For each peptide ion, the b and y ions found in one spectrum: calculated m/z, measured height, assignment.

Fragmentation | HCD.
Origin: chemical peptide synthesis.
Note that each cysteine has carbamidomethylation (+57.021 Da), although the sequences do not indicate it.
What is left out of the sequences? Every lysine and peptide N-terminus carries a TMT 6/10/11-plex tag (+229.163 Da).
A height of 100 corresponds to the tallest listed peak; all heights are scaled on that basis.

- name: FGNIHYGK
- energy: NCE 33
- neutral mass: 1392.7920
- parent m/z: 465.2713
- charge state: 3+
MZ	rel. int.	ion
298.684	2.0	y3++
367.213	31.0	y4++
376.276	11.0	y1+
399.727	43.0	b5++
423.755	1.0	y5++
433.297	95.0	y2+
481.258	5.0	b6++
509.288	1.0	y7++
509.769	2.0	b7++
548.303	65.0	b3+
596.361	100.0	y3+
661.387	72.0	b4+
733.419	7.0	y4+
798.446	3.0	b5+

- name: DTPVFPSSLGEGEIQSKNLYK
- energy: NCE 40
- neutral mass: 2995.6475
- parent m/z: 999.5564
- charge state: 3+
MZ	rel. int.	ion
345.197	89.0	b1+
376.276	54.0	y1+
446.245	71.0	b2+
539.339	31.0	y2+
543.298	9.0	b3+
562.366	4.0	y5++
605.882	8.0	y6++
642.366	100.0	b4+
652.423	16.0	y3+
669.911	7.0	y7++
726.453	13.0	y8++
766.466	21.0	y4+
789.434	83.0	b5+
819.485	14.0	y10++
884.006	3.0	y11++
912.517	9.0	y12++
969.059	5.0	y13++
973.519	7.0	b7+
1012.575	7.0	y14++
1056.091	6.0	y15++
1060.551	9.0	b8+
1104.617	24.0	y16++
1123.724	9.0	y5+
1173.123	4.0	b18++
1173.635	10.0	b9+
1178.152	5.0	y17++
1210.756	18.0	y6+
1338.815	11.0	y7+
1637.963	4.0	y10+

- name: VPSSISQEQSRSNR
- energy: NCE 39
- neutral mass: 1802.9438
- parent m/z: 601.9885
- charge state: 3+
MZ	rel. int.	ion
175.119	24.0	y1+
266.651	1.0	y4++
289.162	3.0	y2+
310.167	2.0	y5++
329.239	64.0	b1+
374.196	16.0	y6++
376.194	10.0	y3+
438.718	2.0	y7++
502.747	2.0	y8++
513.323	5.0	b3+
546.263	5.0	y9++
600.355	36.0	b4+
619.327	1.0	y5+
646.321	4.0	y11++
689.837	5.0	y12++
713.440	9.0	b5+
714.886	3.0	b11++
738.363	100.0	y13++
747.386	2.0	y6+
800.472	4.0	b6+
815.423	8.0	b13++
1091.519	1.0	y9+

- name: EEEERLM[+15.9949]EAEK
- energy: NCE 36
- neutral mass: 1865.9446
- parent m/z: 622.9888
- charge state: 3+
MZ	rel. int.	ion
359.213	35.7	b1+
376.276	71.4	y1+
451.724	50.0	b5++
488.255	35.7	b2+
505.318	57.1	y2+
508.267	7.1	b6++
561.313	14.3	y7++
576.355	78.6	y3+
617.298	100.0	b3+
625.834	35.7	y8++
690.356	7.1	y9++
705.398	35.7	y4+
746.341	28.6	b4+
754.877	7.1	y10++

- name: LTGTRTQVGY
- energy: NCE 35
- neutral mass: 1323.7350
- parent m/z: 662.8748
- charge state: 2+
MZ	rel. int.	ion
182.081	45.0	y1+
239.103	56.0	y2+
338.171	14.0	y3+
343.254	100.0	b1+
379.740	40.0	b5++
430.264	26.0	b6++
444.302	36.0	b2+
494.293	61.0	b7++
501.323	22.0	b3+
543.827	30.0	b8++
572.338	47.0	b9++
602.371	38.0	b4+
723.378	8.0	y6+
758.472	4.0	b5+
859.520	10.0	b6+
881.448	39.0	y8+
982.495	96.0	y9+

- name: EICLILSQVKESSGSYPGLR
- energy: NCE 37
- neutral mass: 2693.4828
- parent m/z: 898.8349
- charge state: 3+
MZ	rel. int.	ion
175.119	59.0	y1+
288.203	3.0	y2+
345.224	3.0	y3+
359.213	100.0	b1+
442.277	50.0	y4+
472.297	46.0	b2+
605.341	12.0	y5+
632.328	56.0	b3+
692.373	6.0	y6+
705.383	19.0	y11++
745.412	73.0	b4+
749.394	11.0	y7+
754.917	15.0	y12++
818.946	11.0	y13++
822.002	19.0	b10++
836.426	12.0	y8+
858.496	62.0	b5+
862.462	24.0	y14++
886.523	25.0	b11++
919.004	20.0	y15++
923.458	33.0	y9+
930.039	8.0	b12++
971.580	26.0	b6+
975.547	14.0	y16++
1002.066	4.0	b14++
1032.089	18.0	y17++
1045.582	16.0	b15++
1052.501	22.0	y10+
1058.612	8.0	b7+
1112.104	19.0	y18++
1168.646	16.0	y19++
1186.670	5.0	b8+
1204.151	4.0	b18++
1260.693	11.0	b19++
1285.739	5.0	b9+
1409.759	8.0	y11+
1508.827	5.0	y12+

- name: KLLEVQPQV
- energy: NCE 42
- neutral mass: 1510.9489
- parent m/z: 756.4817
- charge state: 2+
MZ	rel. int.	ion
246.145	10.0	y2+
343.198	24.0	y3+
471.823	100.0	b4++
521.357	22.0	b5++
585.387	18.0	b6++
587.428	28.0	b1+
633.913	1.0	b7++
700.512	15.0	b2+
813.596	14.0	b3+
942.639	37.0	b4+
1041.707	9.0	b5+
1169.766	5.0	b6+

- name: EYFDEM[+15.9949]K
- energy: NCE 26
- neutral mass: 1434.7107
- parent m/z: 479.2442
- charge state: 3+
MZ	rel. int.	ion
262.159	18.0	y2++
326.681	14.0	y3++
376.276	100.0	y1+
384.194	15.0	y4++
522.276	78.0	b2+
523.311	58.0	y2+
652.354	41.0	y3+
669.345	21.0	b3+
767.381	30.0	y4+
784.371	27.0	b4+
913.414	7.0	b5+

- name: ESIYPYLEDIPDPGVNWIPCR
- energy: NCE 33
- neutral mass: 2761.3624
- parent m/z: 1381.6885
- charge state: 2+
MZ	rel. int.	ion
175.119	2.0	y1+
359.213	9.0	b1+
432.202	19.0	y3+
446.245	12.0	b2+
545.286	3.0	y4+
559.329	29.0	b3+
722.392	51.0	b4+
731.366	4.0	y5+
819.445	2.0	b5+
845.409	3.0	y6+
944.477	1.0	y7+
982.508	7.0	b6+
1095.592	7.0	b7+
1098.551	100.0	y9+
1213.578	1.0	y10+
1224.635	4.0	b8+
1310.631	11.0	y11+
1339.662	17.0	b9+
1423.715	7.0	y12+
1452.746	8.0	b10+
1538.742	1.0	y13+
1664.826	11.0	b12+
1667.785	1.0	y14+

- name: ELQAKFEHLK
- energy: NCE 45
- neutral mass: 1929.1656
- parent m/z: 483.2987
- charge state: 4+
MZ	rel. int.	ion
313.713	9.0	y3++
359.213	63.0	b1+
376.276	100.0	y1+
472.297	56.0	b2+
489.360	74.0	y2+
514.829	73.0	b5++
588.363	18.0	b6++
600.355	50.0	b3+
626.419	16.0	y3+
652.884	16.0	b7++
665.916	1.0	y7++
671.393	20.0	b4+
755.461	4.0	y4+
902.530	4.0	y5+

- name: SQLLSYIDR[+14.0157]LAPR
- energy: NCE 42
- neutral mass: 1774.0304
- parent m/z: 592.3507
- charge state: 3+
MZ	rel. int.	ion
172.108	4.0	y3++
175.119	49.0	y1+
272.172	26.0	y2+
313.708	82.0	y5++
317.202	19.0	b1+
343.209	29.0	y3+
371.222	5.0	y6++
445.261	100.0	b2+
456.293	38.0	y4+
509.296	5.0	y8++
552.812	7.0	y9++
558.345	89.0	b3+
626.410	14.0	y5+
660.380	13.0	b9++
665.896	5.0	y11++
671.429	33.0	b4+
716.922	6.0	b10++
729.925	6.0	y12++
741.437	7.0	y6+
752.440	10.0	b11++
758.461	31.0	b5+
921.524	9.0	b6+
1104.616	2.0	y9+
1149.635	7.0	b8+